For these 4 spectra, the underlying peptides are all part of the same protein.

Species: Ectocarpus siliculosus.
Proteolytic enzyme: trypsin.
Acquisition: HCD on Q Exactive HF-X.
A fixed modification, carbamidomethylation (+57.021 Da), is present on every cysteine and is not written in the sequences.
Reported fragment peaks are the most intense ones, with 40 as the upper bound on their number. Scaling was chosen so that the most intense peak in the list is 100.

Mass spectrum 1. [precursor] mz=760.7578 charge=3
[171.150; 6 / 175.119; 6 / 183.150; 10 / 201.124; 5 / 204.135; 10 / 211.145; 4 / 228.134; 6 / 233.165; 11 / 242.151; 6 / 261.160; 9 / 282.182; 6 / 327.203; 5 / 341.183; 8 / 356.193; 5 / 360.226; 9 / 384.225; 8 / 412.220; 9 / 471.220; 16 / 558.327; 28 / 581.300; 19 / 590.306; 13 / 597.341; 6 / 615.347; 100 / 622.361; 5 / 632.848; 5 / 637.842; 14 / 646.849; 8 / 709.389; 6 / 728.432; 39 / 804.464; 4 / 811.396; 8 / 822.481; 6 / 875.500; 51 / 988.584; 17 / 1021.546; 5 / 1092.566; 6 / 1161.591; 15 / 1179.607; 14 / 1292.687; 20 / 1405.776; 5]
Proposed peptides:
- AGLNDPDKPIASLIFLGPTGVGK | firm, 99%
Interpreted peaks: 204.14 = y2+, 360.23 = y4+, 558.33 = y6+, 615.35 = y7+, 728.43 = y8+, 875.50 = y9+, 988.58 = y10+, 242.15 = b3+, 356.19 = b4+, 471.22 = b5+, 811.40 = b8+, 1092.57 = b11+, 1179.61 = b12+, 590.31 = b12++, 1292.69 = b13+, 646.85 = b13++, 1405.78 = b14+, 597.34 = y7-H2O+, 1161.59 = b12-H2O+, 581.30 = b12-H2O++, 637.84 = b13-H2O++, 183.15 = internal PI-CO, 201.12 = internal SL, 211.15 = internal PI, 228.13 = internal LN, 233.17 = internal IF-CO, 261.16 = internal IF, 282.18 = internal PIA, 341.18 = internal PDK, 412.22 = internal PTGVG, 622.36 = internal PDKPIA

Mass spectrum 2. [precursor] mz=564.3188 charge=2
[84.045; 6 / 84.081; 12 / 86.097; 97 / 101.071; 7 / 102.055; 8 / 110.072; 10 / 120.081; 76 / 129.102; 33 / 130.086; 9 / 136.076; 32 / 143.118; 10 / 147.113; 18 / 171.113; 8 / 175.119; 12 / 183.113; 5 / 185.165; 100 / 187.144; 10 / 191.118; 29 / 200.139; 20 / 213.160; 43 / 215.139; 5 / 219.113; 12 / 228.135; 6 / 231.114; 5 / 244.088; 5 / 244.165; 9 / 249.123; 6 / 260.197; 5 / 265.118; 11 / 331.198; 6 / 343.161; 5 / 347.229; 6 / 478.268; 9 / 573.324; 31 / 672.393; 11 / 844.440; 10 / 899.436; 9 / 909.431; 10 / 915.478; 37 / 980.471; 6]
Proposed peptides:
- IVAGDVPESLK | firm, 99%
Interpreted peaks: 147.11 = y1+, 260.20 = y2+, 347.23 = y3+, 573.32 = y5+, 672.39 = y6+, 844.44 = y8+, 915.48 = y9+, 213.16 = b2+, 129.10 = y1-H2O+, 130.09 = y1-NH3+, 185.17 = a2+, 143.12 = internal VA-CO, 171.11 = internal VA, 228.14 = internal VAG, 343.16 = internal VAGD, 84.05 = immonium E-H2O, 84.08 = immonium K-NH3, 86.10 = immonium L/I, 102.06 = immonium E

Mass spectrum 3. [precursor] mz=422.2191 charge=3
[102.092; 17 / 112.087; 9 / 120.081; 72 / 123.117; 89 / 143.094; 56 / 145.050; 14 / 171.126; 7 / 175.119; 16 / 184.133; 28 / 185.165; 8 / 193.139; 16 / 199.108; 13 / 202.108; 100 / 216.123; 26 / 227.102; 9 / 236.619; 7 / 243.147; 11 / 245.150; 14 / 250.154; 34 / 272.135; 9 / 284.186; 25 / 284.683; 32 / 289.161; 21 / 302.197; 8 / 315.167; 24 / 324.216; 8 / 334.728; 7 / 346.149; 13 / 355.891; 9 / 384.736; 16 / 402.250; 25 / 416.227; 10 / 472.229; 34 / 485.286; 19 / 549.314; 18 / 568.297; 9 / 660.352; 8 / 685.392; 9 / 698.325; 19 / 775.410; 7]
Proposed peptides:
- EGFRPEFLNR | firm, 99%
Interpreted peaks: 175.12 = y1+, 289.16 = y2+, 402.25 = y3+, 549.31 = y4+, 775.41 = y6+, 272.14 = y2-NH3+, 660.35 = y5-H2O+, 472.23 = b4-H2O+, 236.62 = b4-H2O++, 698.33 = b6-H2O+, 112.09 = immonium R-NH3, 120.08 = immonium F

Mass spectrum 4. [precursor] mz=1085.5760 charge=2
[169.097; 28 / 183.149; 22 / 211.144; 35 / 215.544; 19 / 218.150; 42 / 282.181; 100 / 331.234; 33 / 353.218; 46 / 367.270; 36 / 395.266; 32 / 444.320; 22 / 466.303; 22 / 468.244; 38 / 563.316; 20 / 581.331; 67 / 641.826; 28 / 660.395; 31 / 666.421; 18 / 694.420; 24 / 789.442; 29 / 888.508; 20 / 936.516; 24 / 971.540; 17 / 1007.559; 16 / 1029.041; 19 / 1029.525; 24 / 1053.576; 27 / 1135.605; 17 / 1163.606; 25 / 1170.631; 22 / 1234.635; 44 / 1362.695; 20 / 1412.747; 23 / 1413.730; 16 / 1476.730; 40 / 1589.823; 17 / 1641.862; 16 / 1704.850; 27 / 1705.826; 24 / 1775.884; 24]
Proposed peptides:
- LPALADLNQAQM(ox)VESELLAK | firm, 99%
Interpreted peaks: 218.15 = y2+, 331.23 = y3+, 444.32 = y4+, 660.40 = y6+, 789.44 = y7+, 888.51 = y8+, 1163.61 = y10+, 1234.64 = y11+, 1362.70 = y12+, 1476.73 = y13+, 1589.82 = y14+, 1704.85 = y15+, 1775.88 = y16+, 1029.04 = y19++, 211.14 = b2+, 282.18 = b3+, 395.27 = b4+, 466.30 = b5+, 581.33 = b6+, 694.42 = b7+, 936.52 = b9+, 1007.56 = b10+, 1135.61 = b11+, 971.54 = y9-CH4SO+, 1170.63 = y11-CH4SO+, 1412.75 = y13-CH4SO+, 563.32 = b6-H2O+, 183.15 = a2+, 367.27 = a4+, 666.42 = a7+, 1053.58 = p-CH4SO++, 169.10 = internal PA, 353.22 = internal PALA, 468.24 = internal PALAD

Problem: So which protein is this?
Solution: ATPase (Esi_0017_0095, D7FMK6).

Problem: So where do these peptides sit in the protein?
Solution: LPALADLNQAQMVESELLAK (24-43), IVAGDVPESLK (231-241), AGLNDPDKPIASLIFLGPTGVGK (606-628), EGFRPEFLNR (767-776).

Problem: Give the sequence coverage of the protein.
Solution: Of 897 residues, they cover 64 (7%).